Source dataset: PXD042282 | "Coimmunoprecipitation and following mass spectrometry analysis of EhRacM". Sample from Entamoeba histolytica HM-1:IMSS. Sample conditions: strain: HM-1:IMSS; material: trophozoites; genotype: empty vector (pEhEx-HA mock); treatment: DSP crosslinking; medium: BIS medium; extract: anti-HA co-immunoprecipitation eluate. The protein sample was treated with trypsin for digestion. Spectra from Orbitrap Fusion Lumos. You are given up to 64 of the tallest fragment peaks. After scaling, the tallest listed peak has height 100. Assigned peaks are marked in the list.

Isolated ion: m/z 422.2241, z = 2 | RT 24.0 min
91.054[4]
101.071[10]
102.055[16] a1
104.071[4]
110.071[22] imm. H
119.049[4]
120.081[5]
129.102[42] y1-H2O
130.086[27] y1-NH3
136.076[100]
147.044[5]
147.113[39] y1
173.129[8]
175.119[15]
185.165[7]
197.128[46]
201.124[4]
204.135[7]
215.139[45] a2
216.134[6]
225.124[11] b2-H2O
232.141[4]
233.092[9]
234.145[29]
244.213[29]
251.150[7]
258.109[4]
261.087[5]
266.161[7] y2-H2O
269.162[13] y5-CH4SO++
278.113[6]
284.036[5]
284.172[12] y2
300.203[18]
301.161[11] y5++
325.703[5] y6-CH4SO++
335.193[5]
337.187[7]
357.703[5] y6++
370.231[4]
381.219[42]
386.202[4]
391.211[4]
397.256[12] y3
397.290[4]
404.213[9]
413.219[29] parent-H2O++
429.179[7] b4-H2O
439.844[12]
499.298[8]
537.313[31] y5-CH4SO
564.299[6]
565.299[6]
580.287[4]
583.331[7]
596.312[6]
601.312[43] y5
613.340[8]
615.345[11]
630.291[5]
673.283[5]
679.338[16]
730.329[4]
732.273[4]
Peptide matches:
#1 ELGM(+15.99)LHK (99%)
Theoretical neutral mass: 842.4320 Da; Precursor mass error: +1.9 ppm; Matched intensity: 42%; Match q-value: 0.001; Protein's organism: Entamoeba histolytica